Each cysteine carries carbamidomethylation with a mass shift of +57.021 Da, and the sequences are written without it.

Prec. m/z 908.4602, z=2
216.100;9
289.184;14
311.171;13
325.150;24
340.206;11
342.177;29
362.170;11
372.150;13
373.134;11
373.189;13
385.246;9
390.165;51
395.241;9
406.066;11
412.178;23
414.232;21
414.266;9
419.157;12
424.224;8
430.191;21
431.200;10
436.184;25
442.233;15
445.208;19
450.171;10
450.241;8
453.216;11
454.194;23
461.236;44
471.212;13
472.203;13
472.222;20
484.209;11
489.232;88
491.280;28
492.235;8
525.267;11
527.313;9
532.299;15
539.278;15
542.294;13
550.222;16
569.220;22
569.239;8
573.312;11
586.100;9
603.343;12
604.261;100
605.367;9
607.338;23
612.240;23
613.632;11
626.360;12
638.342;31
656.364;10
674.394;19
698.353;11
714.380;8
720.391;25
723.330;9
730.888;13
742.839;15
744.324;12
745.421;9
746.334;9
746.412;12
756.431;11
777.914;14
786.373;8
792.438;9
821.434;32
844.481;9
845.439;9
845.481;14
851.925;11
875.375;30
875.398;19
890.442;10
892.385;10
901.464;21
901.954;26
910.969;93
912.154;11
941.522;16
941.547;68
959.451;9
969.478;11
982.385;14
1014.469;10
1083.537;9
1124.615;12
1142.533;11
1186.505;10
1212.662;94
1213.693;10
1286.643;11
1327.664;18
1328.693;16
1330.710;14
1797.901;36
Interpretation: SSSQVDPSSPVAAAATAAAK
Match confidence: 0.99
Precursor mass error: +2.7 ppm; Intensity explained: 38%; Source protein: Lipoprotein (CCNA_01445, A0A0H3C6J5); Protein's organism: Caulobacter vibrioides; Neutral mass: 1814.906 Da; Cleavage: one end was not made by the enzyme; Residues whose order the peaks leave open: P7-S9, A15-A17, A18-K20
Peak annotations:
- y3 +AAK, 289.184
- y6 +ATA, 532.299
- y7 +A, 603.343
- y8 +A, 674.394
- y9 +A, 745.421
- y10 +V, 844.481
- y11 +P, 941.547
- y14 +PSS, 1212.662
- y15 +D, 1327.664
- y17(2+) +QV, 777.914
- y18(2+) +S, 821.434
- b4, 390.165
- b5 +V, 489.232
- b6 +D, 604.261
- b9 +PSS, 875.375
- b12 +PVA, 1142.533
- y8-H2O, 656.364
- y10-NH3(2+), 414.232
- b4-H2O, 372.150
- b4-NH3, 373.134
- b5-H2O, 471.212
- b5-NH3, 472.203
- a4, 362.170
- a5, 461.236

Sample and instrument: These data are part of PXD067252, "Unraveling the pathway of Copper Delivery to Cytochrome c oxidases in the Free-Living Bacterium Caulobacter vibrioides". The material is from Caulobacter vibrioides NA1000. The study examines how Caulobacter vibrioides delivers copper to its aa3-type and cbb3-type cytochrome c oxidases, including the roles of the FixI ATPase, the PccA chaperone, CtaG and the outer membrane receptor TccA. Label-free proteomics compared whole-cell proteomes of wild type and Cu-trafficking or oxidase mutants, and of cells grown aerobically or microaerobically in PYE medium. Sample details: strain: NA1000; material: whole cells. Proteolysis: trypsin. Spectrometer: timsTOF Pro.